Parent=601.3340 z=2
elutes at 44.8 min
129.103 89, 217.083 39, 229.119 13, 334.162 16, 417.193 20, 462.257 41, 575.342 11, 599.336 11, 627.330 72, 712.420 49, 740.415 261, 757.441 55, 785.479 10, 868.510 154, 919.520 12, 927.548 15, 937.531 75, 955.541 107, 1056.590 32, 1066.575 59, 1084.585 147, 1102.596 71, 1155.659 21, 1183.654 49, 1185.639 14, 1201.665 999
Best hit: REMPLLKSEV [0.99]
Elemental formula: C52H92N14O16S
Monoisotopic mass: 1200.6536 Da
Precursor error: -0.2 ppm
Bond coverage: 6 of 9
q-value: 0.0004
Protein: Exosome complex component 10 (EXOSC10, Q01780)
Residues: 577-586
Observed mass: 1200.653 Da
Matched peaks:
129.103 89 = unassigned, 217.083 39 = int SE, 229.119 13 = y2-H2O, 334.162 16 = y3, 417.193 20 = b3, 462.257 41 = y4, 575.342 11 = y5, 599.336 11 = a5, 627.330 72 = b5, 712.420 49 = a6, 740.415 261 = b6, 757.441 55 = unassigned, 785.479 10 = y7, 868.510 154 = b7, 919.520 12 = unassigned, 927.548 15 = a8, 937.531 75 = b8-H2O, 955.541 107 = b8, 1056.590 32 = a9, 1066.575 59 = b9-H2O, 1084.585 147 = b9, 1102.596 71 = unassigned, 1155.659 21 = unassigned, 1183.654 49 = unassigned, 1185.639 14 = unassigned, 1201.665 999 = precursor

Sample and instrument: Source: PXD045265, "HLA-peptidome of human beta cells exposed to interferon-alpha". The biological material was derived from Homo sapiens. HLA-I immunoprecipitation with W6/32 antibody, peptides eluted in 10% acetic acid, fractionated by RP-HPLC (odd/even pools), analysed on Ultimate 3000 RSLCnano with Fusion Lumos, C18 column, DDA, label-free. Which protease was used? None; the peptides were measured undigested.